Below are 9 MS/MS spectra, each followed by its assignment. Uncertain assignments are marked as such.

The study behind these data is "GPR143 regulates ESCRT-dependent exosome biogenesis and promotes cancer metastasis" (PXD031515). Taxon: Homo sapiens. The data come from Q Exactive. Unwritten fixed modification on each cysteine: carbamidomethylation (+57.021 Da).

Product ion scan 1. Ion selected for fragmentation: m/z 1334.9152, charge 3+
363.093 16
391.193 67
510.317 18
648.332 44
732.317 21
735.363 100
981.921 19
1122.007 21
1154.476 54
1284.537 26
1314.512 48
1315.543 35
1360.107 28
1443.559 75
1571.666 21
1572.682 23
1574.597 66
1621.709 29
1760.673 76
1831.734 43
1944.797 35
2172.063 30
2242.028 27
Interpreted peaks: no assignments
Potential peptides: no confident match

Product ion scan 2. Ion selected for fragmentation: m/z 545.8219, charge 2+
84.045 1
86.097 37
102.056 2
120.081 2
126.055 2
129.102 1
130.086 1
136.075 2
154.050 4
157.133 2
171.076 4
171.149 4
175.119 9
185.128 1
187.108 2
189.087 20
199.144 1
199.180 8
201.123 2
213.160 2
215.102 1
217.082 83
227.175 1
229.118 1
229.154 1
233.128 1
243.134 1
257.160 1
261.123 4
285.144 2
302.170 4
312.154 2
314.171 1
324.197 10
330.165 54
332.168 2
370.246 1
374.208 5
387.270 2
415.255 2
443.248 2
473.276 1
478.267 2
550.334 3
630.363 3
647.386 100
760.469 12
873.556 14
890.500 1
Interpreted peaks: 175.119: y1 +R, 387.270: y3 +LV, 550.334: y4 +Y, 647.386: y5 +P, 324.197: y5++, 760.469: y6 +I, 873.556: y7 +L, 217.082: b2 +SE, 330.165: b3 +L, 443.248: b4 +I, 257.160: y2-NH3, 370.246: y3-NH3, 630.363: y5-NH3, 312.154: b3-H2O, 189.087: a2, 302.170: a3, 415.255: a4, 199.180: int LI-CO, 213.160: int LV, 227.175: int LI, 233.128: int PY-CO, 243.134: int EL, 261.123: int PY, 374.208: int IPY, 473.276: int PYLV, 84.045: imm(E-H2O), 86.097: imm(L/I), 102.056: imm(E), 136.075: imm(Y)
Potential peptides: {"SELIPYLVR selected as M+1": 0.85, "[Acetyl]-SSLLLGFRR": 0.10}
Different peptides fit this precursor.
Modifications: none | Share of listed intensity explained: 91% | Bond coverage: 6 of 8 | Order not fixed by the main ion series: S1-E2, L7-V8

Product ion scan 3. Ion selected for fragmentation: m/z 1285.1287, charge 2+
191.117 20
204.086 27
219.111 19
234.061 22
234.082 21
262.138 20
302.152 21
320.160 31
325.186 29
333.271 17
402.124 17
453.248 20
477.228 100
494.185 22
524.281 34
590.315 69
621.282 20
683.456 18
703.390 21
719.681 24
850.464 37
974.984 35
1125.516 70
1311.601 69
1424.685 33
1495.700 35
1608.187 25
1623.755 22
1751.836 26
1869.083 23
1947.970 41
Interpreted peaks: 262.138: y2 +DK, 477.228: y4 +SQ, 590.315: y5 +I, 703.390: y6 +I, 850.464: y7 +F, 1125.516: y9 +CD, 1311.601: y10 +W, 1424.685: y11 +L, 1495.700: y12 +A, 1623.755: y13 +Q, 1751.836: y14 +Q, 1947.970: y16 +PV, 219.111: b2 +AF, 320.160: b3 +T, 621.282: b6 +VDS, 302.152: b3-H2O, 191.117: a2, 325.186: int PVQ, 453.248: int PVQQ, 524.281: int PVQQA
Potential peptides: {"AFTVDSPVQQALWCDFIISQDK selected as M+1": 0.99}
Modifications: only the fixed ones | Share of listed intensity explained: 75% | Bond coverage: 14 of 21 | Order not fixed by the main ion series: A1-F2, V4-S6, P7-V8, C14-D15, S19-Q20, D21-K22

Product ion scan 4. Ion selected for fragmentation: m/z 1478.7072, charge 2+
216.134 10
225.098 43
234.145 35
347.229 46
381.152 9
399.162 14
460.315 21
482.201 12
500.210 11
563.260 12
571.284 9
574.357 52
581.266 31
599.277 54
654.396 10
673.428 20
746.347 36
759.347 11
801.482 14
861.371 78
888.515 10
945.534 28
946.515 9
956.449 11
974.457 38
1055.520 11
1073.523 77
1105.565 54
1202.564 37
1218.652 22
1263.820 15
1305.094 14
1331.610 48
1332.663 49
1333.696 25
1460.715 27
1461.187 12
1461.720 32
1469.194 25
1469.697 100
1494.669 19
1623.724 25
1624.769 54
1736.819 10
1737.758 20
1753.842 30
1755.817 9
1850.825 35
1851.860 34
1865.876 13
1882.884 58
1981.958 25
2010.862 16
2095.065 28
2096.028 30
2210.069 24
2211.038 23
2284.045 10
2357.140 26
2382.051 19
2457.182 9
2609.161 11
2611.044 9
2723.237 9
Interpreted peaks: 234.145: y2 +SK, 347.229: y3 +L, 460.315: y4 +I, 574.357: y5 +N, 673.428: y6 +V, 801.482: y7 +Q, 888.515: y8 +S, 945.534: y9 +G, 1105.565: y10 +C, 1218.652: y11 +I, 1461.720: y13 +EN, 1753.842: y15 +EY, 1882.884: y16 +E, 1981.958: y17 +V, 2210.069: y19 +DL, 2357.140: y20 +F, 225.098: b2 +HS, 399.162: b4 +SS, 500.210: b5 +T, 599.277: b6 +V, 746.347: b7 +F, 861.371: b8 +D, 974.457: b9 +L, 1073.523: b10 +V, 1202.564: b11 +E, 1331.610: b12 +E, 1494.669: b13 +Y, 1623.724: b14 +E, 1737.758: b15 +N, 1850.825: b16 +I, 2010.862: b17 +C, 2382.051: b21, 2609.161: b23 +NI, 1305.094: b23++, 216.134: y2-H2O, 1736.819: y15-NH3, 1865.876: y16-NH3, 381.152: b4-H2O, 482.201: b5-H2O, 581.266: b6-H2O, 956.449: b9-H2O, 1055.520: b10-H2O, 571.284: a6, 1469.194: precursor-H2O++, 1469.697: precursor-NH3++, 2211.038: y19 13C
Potential peptides: {"HSSSTVFDLVEEYENICGSQVNILSK selected as M+1": 0.99}
Modifications: only the fixed ones | Share of listed intensity explained: 79% | Bond coverage: 22 of 25 | Order not fixed by the main ion series: H1-S2, S25-K26

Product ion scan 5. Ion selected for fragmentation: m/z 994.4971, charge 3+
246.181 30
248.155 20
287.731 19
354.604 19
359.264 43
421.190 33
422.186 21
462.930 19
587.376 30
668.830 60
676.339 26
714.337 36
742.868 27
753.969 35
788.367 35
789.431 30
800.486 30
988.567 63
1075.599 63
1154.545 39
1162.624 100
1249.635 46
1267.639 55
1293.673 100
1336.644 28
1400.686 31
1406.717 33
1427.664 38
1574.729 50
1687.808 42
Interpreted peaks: 246.181: y2 +VK, 359.264: y3 +L, 587.376: y5 +DL, 800.486: y7 +NV, 988.567: y9 +ST, 1075.599: y10 +S, 1162.624: y11 +S, 1293.673: y12 +M, 676.339: b6, 789.431: b7 +I, 1154.545: b10 +YDS, 1267.639: b11 +I, 1427.664: b12 +C, 714.337: b12++, 1574.729: b13 +F, 1687.808: b14 +I, 1249.635: b11-H2O, 421.190: int ICF
Potential peptides: {"IQEHPAIYDSICFIMSSSTNVDLLVK selected as M+1": 0.99}
Modifications: only the fixed ones | Share of listed intensity explained: 71% | Bond coverage: 14 of 25 | Order not fixed by the main ion series: I1-A6, Y8-S10, S18-T19, N20-V21, D22-L23, V25-K26

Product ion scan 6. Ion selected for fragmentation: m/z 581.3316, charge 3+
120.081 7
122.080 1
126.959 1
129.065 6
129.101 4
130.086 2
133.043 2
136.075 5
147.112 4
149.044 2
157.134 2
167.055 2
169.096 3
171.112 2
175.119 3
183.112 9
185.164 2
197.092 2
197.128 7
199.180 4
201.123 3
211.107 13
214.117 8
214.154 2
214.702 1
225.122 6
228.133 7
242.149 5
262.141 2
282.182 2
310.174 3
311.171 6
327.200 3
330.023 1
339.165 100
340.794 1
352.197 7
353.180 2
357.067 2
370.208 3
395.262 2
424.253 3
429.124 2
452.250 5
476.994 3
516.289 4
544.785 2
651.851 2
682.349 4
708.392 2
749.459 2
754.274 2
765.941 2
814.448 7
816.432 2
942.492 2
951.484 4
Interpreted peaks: no assignments
Potential peptides: unidentified

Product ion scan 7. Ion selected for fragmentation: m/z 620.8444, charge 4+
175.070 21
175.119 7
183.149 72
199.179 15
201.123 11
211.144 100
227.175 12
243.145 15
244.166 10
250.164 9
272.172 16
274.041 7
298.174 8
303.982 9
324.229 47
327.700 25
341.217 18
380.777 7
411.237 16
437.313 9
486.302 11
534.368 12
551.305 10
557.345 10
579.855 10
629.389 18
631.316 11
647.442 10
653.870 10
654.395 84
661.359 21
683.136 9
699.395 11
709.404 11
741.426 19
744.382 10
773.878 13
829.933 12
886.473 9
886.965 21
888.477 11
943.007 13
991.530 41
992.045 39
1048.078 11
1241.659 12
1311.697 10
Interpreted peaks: 244.166: y2 +PK, 486.302: y4 +NK, 557.345: y5 +A, 654.395: y6 +P, 327.700: y6++, 741.426: y7 +S, 888.477: y8 +F, 631.316: y11++ +NVC, 829.933: y14++ +IFH, 886.473: y15++ +L, 943.007: y16++ +L, 991.530: y17++ +P, 661.359: y17+++, 1048.078: y18++ +L, 175.070: b2 +SS, 298.174: int SPL, 324.229: int PLL, 411.237: int PANK, 437.313: int LLPL, 534.368: int PLLPL, 647.442: int PLLPLL, 886.965: y15++ 13C, 992.045: y17++ 13C
Potential peptides: {"SSPLLPLLIFHNVCFSPANKPK selected as M+1": 0.99}
Modifications: only the fixed ones | Share of listed intensity explained: 53% | Bond coverage: 13 of 21 | Order not fixed by the main ion series: P3-L4, I9-H11, N12-C14, N19-K20, P21-K22

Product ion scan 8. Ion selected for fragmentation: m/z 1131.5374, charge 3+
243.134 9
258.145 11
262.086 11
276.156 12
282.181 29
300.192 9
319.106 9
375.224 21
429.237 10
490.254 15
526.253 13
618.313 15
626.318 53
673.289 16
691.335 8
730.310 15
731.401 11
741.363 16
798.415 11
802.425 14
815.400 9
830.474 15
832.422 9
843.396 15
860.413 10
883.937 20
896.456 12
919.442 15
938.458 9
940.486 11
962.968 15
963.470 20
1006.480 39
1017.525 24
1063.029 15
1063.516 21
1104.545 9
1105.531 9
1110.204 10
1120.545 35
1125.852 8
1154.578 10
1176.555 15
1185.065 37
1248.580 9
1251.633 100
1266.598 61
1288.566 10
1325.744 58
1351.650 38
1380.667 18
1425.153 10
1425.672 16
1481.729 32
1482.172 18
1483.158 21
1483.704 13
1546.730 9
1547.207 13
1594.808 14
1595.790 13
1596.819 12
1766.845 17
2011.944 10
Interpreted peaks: 276.156: y2 +EK, 375.224: y3 +V, 490.254: y4 +D, 618.313: y5 +Q, 731.401: y6 +L, 802.425: y7 +A, 1017.525: y9 +SQ, 1154.578: y10 +H, 1251.633: y11 +P, 626.318: y11++, 1481.729: y13 +TE, 741.363: y13++, 1594.808: y14 +I, 1766.845: y16 +GD, 883.937: y16++, 919.442: y17++ +A, 962.968: y18++ +S, 1006.480: y19++ +S, 1063.029: y20++ +L, 1120.545: y21++ +D, 1185.065: y22++ +E, 1266.598: y23++ +Y, 1351.650: y25++ +GL, 1425.153: y26++ +M[Oxidation], 1482.172: y27++ +N, 1546.730: y28++ +E, 300.192: b3 +VSI, 429.237: b4 +E, 860.413: b8, 1380.667: b12, 2011.944: b19, 258.145: y2-H2O, 1176.555: y22-NH3++, 282.181: b3-H2O, 526.253: b5-NH3, 673.289: b6-NH3, 730.310: b7-NH3, 843.396: b8-NH3, 832.422: a8, 243.134: int IE, 262.086: int NM[Oxidation], 319.106: int NM[Oxidation]G, 963.470: y18++ 13C, 1063.516: y20++ 13C, 1425.672: y26++ 13C, 1547.207: y28++ 13C, 1595.790: y14 13C, 1596.819: y14 13C2
Potential peptides: {"VSIENM[Oxidation]GLYEDLSSAGDITEPHSQALQDVEK selected as M+1": 0.99}
Modifications: oxidation on M6 | Share of listed intensity explained: 81% | Bond coverage: 24 of 30 | Order not fixed by the main ion series: V1-I3, G7-L8, G16-D17, S23-Q24, E30-K31

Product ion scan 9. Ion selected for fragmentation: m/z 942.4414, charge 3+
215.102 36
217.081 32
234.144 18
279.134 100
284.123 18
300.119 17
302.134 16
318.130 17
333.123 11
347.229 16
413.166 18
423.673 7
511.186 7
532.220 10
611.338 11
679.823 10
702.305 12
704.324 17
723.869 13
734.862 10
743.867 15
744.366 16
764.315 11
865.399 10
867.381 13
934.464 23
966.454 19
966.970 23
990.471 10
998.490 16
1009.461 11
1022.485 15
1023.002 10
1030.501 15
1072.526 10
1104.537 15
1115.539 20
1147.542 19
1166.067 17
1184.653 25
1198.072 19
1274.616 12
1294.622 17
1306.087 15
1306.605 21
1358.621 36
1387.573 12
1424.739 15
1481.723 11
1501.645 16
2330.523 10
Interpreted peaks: no assignments
Potential peptides: not identified